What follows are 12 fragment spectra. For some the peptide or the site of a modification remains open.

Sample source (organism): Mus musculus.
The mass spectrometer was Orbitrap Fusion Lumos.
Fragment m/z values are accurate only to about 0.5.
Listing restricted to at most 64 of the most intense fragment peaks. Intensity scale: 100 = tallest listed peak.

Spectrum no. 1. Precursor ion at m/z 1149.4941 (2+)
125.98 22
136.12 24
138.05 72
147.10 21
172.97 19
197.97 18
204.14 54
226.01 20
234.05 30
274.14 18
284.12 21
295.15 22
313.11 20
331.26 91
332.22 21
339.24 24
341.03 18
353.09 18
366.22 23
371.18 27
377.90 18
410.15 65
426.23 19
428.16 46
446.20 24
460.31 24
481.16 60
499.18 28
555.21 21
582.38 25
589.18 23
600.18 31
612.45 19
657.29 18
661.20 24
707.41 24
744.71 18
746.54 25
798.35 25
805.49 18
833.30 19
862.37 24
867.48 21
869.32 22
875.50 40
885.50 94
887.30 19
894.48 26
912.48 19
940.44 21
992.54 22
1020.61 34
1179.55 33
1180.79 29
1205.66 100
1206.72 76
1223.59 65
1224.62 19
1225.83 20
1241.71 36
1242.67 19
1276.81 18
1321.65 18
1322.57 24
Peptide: unassigned

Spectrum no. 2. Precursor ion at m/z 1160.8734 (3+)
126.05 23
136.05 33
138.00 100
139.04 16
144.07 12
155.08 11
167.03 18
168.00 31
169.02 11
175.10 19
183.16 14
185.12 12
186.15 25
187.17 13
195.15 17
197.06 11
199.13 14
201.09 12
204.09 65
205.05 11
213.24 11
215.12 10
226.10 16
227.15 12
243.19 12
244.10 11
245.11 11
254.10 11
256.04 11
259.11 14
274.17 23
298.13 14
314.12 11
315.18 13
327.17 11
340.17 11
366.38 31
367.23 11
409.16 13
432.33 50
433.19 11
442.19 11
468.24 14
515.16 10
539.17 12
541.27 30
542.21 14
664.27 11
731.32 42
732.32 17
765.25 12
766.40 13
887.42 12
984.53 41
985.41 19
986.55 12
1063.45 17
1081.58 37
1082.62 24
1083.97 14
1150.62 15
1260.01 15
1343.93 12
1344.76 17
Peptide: no reliable match

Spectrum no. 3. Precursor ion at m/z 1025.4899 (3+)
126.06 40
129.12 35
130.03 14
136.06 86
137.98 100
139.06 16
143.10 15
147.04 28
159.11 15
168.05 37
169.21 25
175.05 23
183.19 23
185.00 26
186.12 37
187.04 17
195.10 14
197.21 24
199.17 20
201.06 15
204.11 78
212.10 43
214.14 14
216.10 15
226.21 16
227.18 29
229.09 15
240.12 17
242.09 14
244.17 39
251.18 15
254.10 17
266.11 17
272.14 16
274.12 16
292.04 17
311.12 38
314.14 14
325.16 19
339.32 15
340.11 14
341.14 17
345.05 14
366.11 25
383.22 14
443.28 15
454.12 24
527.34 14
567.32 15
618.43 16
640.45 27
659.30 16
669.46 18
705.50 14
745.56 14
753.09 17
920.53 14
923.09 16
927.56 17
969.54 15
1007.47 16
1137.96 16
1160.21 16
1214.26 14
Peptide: unassigned

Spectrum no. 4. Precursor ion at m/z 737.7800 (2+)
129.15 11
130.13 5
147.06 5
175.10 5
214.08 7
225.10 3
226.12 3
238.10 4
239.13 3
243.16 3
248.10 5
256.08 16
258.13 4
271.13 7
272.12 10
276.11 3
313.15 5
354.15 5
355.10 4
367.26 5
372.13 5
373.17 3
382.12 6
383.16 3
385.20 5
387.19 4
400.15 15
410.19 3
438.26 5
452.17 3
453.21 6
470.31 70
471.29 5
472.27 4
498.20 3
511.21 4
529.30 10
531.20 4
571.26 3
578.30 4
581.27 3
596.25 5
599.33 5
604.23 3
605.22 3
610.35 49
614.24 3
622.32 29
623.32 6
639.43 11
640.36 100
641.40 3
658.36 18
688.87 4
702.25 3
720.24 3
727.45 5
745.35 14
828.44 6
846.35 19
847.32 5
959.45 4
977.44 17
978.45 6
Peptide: SGS(+79.97)GEMTSEGSHTK [0.60] or S(+79.97)GSGEMTSEGSHTK [0.40]
These differ only in where the modification sits.
Taxon: Mus musculus
Marked peaks for the first candidate: 129.15 = y1-H2O+ | 147.06 = y1+ | 214.08 = b3-H3PO4+ | 248.10 = y2+ | 271.13 = b4-H3PO4+ | 367.26 = y3-H2O+ | 385.20 = y3+ | 400.15 = b5-H3PO4+ | 472.27 = y4+ | 498.20 = b5+ | 529.30 = y5+ | 531.20 = b6-H3PO4+ | 640.36 = y6-H2O+ | 641.40 = y6-H2O+ 13C | 658.36 = y6+ | 702.25 = a7+ | 745.35 = y7+ | 828.44 = y8-H2O+ | 846.35 = y8+ | 847.32 = y8+ 13C | 959.45 = y9-H2O+ | 977.44 = y9+ | 978.45 = y9+ 13C

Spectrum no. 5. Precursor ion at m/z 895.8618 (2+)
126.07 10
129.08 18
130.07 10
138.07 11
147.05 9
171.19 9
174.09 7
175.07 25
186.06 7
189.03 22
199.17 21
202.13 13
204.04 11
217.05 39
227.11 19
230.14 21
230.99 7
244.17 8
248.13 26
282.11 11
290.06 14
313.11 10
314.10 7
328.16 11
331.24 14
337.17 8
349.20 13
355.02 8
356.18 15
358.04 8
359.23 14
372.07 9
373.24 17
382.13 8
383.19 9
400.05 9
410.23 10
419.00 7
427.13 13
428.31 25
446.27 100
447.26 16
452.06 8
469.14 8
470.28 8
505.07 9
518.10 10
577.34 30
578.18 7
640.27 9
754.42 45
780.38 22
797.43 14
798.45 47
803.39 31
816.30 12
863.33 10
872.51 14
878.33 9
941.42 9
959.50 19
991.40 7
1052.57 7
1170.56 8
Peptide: SENSSTQSS(+79.97)PEMPTTK [0.85] or SENSSTQS(+79.97)SPEMPTTK [0.10]
These differ only in where the modification sits.
Intensity explained: 45%; Taxon: Mus musculus
Marked peaks for the first candidate: 129.08 = y1-H2O+ | 147.05 = y1+ | 189.03 = a2+ | 199.17 = b2-H2O+ | 217.05 = b2+ | 230.14 = y2-H2O+ | 248.13 = y2+ | 313.11 = b3-H2O+ | 331.24 = y3-H2O+ or b3+ | 349.20 = y3+ | 400.05 = b4-H2O+ | 428.31 = y4-H2O+ | 446.27 = y4+ | 447.26 = y4+ 13C | 505.07 = b5+ | 577.34 = y5+ | 803.39 = y7+ | 872.51 = y8-H3PO4+ | 959.50 = y9-H3PO4+

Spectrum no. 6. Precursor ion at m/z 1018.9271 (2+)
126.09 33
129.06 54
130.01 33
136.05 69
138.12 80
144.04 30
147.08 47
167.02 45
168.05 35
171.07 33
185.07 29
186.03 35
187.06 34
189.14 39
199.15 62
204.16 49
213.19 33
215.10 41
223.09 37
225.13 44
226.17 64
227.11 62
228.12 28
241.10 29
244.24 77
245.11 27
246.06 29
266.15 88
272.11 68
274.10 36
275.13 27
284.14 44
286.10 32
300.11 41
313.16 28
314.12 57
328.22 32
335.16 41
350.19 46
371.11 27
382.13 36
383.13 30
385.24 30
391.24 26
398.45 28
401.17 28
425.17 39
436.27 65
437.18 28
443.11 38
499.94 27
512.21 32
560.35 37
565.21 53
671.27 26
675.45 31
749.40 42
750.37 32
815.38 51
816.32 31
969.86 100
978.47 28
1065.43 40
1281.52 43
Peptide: unknown

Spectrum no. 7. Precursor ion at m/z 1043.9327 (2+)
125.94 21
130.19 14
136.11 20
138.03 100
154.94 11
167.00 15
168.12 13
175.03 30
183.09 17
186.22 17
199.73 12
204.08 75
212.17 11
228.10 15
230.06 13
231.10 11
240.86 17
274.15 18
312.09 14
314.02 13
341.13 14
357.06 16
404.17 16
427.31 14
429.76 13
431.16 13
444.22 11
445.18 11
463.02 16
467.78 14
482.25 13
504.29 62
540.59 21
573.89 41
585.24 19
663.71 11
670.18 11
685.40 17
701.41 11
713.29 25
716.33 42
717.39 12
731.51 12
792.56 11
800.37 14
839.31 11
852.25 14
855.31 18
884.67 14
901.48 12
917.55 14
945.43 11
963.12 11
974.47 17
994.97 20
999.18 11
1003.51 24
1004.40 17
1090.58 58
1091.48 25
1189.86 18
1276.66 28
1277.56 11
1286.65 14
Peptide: AQSSAMHSVSSMS(+79.97)PDTEVR [0.90] or AQSSAMHSVSS(+79.97)MSPDTEVR [0.05]
These differ only in where the modification sits.
Intensity explained: 34%; Taxon: Mus musculus
Marked peaks for the first candidate: 175.03 = y1+ | 183.09 = b2-NH3+ | 274.15 = y2+ | 357.06 = b4-NH3+ | 445.18 = b5+ | 504.29 = y4+ | 713.29 = b7+ | 716.33 = y6+ | 717.39 = y6+ 13C | 800.37 = b8+ | 994.97 = parent-H3PO4++ | 1003.51 = y9-H3PO4+ | 1004.40 = y9-H3PO4+ 13C | 1090.58 = y10-H3PO4+ | 1091.48 = y10-H3PO4+ 13C | 1276.66 = y12-H3PO4+ | 1277.56 = y12-H3PO4+ 13C

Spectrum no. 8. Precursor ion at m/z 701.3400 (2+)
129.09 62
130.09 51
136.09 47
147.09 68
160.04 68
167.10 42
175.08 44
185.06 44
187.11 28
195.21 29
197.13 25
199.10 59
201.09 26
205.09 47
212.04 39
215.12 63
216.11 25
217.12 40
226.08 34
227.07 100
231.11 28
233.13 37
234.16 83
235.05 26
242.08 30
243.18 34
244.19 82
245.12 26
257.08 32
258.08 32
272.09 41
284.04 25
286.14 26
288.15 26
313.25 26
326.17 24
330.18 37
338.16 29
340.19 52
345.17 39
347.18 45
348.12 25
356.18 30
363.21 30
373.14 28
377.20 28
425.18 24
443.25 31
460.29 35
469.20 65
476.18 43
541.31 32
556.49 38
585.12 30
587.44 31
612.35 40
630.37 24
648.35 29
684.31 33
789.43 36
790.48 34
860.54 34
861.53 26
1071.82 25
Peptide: MTAS(+79.97)AASELILSK [0.90] or MT(+79.97)ASAASELILSK [0.05]
These differ only in where the modification sits.
Intensity explained: 24%; Taxon: Mus musculus
Marked peaks for the first candidate: 129.09 = y1-H2O+ | 147.09 = y1+ | 205.09 = a2+ | 215.12 = b2-H2O+ | 233.13 = b2+ | 234.16 = y2+ | 286.14 = b3-H2O+ | 347.18 = y3+ | 373.14 = b4-H3PO4+ | 460.29 = y4+ | 585.12 = a6+ or y11++ | 789.43 = y7+ | 860.54 = y8+

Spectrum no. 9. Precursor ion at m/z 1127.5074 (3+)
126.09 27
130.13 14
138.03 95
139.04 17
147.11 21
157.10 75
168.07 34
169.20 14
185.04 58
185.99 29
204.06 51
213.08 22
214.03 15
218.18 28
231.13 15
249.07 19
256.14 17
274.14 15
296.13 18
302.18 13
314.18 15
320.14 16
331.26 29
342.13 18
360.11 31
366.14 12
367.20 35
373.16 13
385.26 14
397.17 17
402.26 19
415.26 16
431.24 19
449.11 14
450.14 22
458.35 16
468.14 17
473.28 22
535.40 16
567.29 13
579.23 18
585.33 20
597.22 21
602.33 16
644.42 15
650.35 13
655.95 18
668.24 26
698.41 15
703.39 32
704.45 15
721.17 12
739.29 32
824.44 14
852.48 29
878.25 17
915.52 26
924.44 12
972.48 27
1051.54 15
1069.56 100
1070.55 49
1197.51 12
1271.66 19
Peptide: unidentified

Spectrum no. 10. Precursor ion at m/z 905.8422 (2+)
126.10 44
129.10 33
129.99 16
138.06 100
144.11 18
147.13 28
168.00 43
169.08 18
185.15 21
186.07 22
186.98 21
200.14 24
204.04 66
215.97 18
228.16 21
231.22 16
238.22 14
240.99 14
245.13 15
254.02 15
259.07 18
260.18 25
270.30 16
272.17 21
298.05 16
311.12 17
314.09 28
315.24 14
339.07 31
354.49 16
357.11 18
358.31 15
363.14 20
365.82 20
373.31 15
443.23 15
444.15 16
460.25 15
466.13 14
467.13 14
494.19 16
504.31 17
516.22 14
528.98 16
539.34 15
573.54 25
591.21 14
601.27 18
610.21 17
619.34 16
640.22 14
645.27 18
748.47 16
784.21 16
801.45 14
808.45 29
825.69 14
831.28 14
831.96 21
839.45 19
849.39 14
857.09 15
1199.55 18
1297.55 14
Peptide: no reliable match

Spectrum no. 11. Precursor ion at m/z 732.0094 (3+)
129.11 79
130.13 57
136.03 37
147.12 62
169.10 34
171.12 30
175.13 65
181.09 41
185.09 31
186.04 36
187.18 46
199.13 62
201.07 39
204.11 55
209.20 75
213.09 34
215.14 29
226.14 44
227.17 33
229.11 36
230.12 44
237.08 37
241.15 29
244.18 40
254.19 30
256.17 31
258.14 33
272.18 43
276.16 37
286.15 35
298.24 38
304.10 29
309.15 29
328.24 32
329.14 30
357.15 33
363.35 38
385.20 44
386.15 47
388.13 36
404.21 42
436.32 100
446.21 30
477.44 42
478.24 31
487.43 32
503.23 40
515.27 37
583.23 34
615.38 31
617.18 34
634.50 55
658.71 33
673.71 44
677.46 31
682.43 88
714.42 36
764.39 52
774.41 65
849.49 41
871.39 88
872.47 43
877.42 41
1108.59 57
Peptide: EPPPPQTLGAPGT(+79.97)PPQADSTR [0.70] or EPPPPQT(+79.97)LGAPGTPPQADSTR [0.30]
These differ only in where the modification sits.
Taxon: Mus musculus
Marked peaks for the first candidate: 175.13 = y1+ | 199.13 = a2+ | 276.16 = y2+ | 363.35 = y3+ | 677.46 = y6+ | 774.41 = y7+ | 871.39 = y8+ | 872.47 = y8+ 13C

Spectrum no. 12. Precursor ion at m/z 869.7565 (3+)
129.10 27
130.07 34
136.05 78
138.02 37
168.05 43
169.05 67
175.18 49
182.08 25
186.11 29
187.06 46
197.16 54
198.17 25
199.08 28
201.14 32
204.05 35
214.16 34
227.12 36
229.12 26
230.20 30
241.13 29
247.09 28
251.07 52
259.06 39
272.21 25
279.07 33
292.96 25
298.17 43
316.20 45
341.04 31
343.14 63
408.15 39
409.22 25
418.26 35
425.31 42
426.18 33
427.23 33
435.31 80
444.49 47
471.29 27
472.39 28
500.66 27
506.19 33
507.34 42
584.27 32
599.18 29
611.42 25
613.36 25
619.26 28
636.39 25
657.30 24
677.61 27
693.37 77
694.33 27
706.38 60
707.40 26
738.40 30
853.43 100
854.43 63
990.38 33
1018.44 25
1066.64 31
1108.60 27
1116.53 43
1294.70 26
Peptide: no peptide assigned